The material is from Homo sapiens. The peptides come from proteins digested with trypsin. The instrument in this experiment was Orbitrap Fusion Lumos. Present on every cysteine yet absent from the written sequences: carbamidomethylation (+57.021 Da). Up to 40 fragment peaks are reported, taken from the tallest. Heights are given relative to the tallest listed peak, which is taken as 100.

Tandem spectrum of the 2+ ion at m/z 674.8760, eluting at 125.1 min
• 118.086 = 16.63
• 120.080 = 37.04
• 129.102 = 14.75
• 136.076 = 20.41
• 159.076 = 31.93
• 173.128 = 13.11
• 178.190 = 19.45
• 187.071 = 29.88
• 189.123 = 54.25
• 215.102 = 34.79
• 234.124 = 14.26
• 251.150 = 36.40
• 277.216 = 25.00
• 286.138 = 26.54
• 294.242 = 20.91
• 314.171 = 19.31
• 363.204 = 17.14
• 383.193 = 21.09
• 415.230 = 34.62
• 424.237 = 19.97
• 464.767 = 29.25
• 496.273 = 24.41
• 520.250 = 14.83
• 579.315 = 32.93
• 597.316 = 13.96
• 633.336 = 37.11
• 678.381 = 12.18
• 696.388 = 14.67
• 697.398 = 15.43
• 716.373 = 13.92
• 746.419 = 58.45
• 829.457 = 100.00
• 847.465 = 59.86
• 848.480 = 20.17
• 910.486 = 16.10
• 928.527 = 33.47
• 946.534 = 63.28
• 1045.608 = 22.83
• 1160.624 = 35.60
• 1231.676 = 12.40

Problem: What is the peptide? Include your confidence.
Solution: LHPGDLITVVDAV
P(correct): 0.99

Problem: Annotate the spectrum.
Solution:
y1: 118.086
int(DA-CO): 159.076
int(DA): 187.071
y2: 189.123
int(VD): 215.102
b2: 251.150
y3-H2O: 286.138
int(VVD): 314.171
int(PGDL): 383.193
b8-H2O^2+: 415.230
b8^2+: 424.237
b9-H2O^2+: 464.767
int(PGDLI): 496.273
b5: 520.250
b6: 633.336
b7: 746.419
b8-H2O: 829.457
b8: 847.465
b9-H2O: 928.527
b9: 946.534
b10: 1045.608
b11: 1160.624
b12: 1231.676

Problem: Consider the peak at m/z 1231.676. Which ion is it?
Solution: The peak at m/z 1231.676 belongs to b12, i.e. the first 12 residues (LHPGDLITVVDA), charge 1+.

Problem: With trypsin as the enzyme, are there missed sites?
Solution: None present.

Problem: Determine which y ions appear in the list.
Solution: y1 and y2.

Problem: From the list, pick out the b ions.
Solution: b2, b5, b6, b7, b8, b9, b10, b11 and b12.